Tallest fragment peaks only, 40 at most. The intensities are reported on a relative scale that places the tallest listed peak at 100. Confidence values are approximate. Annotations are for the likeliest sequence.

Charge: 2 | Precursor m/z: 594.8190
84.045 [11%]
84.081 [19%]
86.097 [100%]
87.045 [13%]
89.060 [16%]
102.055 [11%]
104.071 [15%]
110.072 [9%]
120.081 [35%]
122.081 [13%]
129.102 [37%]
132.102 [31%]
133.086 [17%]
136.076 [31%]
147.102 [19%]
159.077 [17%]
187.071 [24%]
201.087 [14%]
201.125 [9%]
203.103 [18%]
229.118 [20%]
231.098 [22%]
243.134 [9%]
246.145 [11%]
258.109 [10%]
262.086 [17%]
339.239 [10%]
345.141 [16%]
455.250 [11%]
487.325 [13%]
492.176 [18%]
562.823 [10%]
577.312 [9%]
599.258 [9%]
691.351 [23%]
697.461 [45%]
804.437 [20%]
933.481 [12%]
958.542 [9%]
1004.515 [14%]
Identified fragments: 84.045 [E-H2O immonium], 84.081 [K-NH3 immonium], 86.097 [L/I immonium], 102.055 [E immonium], 132.102 [y1], 203.103 [a2], 229.118 [y2-NH3], 231.098 [b2], 246.145 [y2], 339.239 [PIK internal], 345.141 [b3], 487.325 [y4], 492.176 [b4], 562.823 [prec-CH4SO^2+], 697.461 [y6], 958.542 [y8]
Putative peptide: TENM(ox)PIKINL
Estimated probability: 0.99
Mods: oxidation on M4
Precursor mass error: +1.2 ppm
Explained intensity: 48%
Cleavages seen: 6 of 9
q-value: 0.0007
Precursor neutral mass: 1187.623 Da

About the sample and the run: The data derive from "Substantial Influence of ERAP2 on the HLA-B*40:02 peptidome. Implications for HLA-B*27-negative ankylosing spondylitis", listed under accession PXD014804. The biological material was derived from Homo sapiens. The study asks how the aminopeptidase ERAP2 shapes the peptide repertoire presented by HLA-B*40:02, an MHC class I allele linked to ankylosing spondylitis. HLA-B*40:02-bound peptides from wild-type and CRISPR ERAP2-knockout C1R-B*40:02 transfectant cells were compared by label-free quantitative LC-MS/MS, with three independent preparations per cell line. Conditions of this sample: strain: HMy2.C1R transfected with HLA-B*40:02; material: B lymphoblastoid cells; extract: HLA class I-bound peptides (W6/32 immunoaffinity, acid elution). Data were acquired on peptides that had not been treated with a protease. Precursors were fragmented using HCD; instrument: Q Exactive.